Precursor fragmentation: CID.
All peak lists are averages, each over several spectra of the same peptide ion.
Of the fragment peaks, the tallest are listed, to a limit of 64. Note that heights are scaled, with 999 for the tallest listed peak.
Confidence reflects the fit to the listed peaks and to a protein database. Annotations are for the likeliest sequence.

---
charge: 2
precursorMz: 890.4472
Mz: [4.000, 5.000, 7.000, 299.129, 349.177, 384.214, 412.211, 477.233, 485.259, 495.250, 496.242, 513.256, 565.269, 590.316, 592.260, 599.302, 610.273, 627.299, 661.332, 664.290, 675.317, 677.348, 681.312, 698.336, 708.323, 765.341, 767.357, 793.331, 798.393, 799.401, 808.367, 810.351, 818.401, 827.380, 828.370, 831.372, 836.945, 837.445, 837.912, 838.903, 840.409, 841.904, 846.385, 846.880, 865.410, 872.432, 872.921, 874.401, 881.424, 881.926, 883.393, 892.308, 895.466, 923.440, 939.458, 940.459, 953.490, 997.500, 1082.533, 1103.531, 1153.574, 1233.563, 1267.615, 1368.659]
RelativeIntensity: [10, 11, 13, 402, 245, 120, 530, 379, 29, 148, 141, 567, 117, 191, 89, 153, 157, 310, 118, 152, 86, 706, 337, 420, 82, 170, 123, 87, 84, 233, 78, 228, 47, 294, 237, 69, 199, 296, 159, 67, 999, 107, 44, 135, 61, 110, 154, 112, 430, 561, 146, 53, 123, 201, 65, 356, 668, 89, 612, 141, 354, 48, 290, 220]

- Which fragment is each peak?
  349.177: y3 +SSR
477.233: y4 +Q
590.316: y5 +L
677.348: y6 +S
840.409: y7 +Y
953.490: y8 +I
1082.533: y9 +E
1153.574: y10 +A
1267.615: y11 +N
1368.659: y12 +T
798.393: y14^2 +NL
841.904: y15^2 +S
299.129: b3 +PSN
412.211: b4 +L
513.256: b5 +T
627.299: b6 +N
698.336: b7 +A
827.380: b8 +E
940.459: b9 +I
1103.531: b10 +Y
495.250: b5-H2O
496.242: b5-NH3
610.273: b6-NH3
681.312: b7-NH3
810.351: b8-NH3
923.440: b9-NH3
384.214: a4
485.259: a5
599.302: a6
881.424: prec-H2O^2
881.926: prec-NH3^2
828.370: b8 13C

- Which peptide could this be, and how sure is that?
  PSNLTNAEIYSLQSSR
ID confidence: 0.99
Alternative assignments: none in contention

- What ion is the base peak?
  You are looking at y7 at m/z 840.409, which corresponds to the last 7 residues (YSLQSSR), charge 1+.

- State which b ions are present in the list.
  b3, b4, b5, b6, b7, b8, b9 and b10.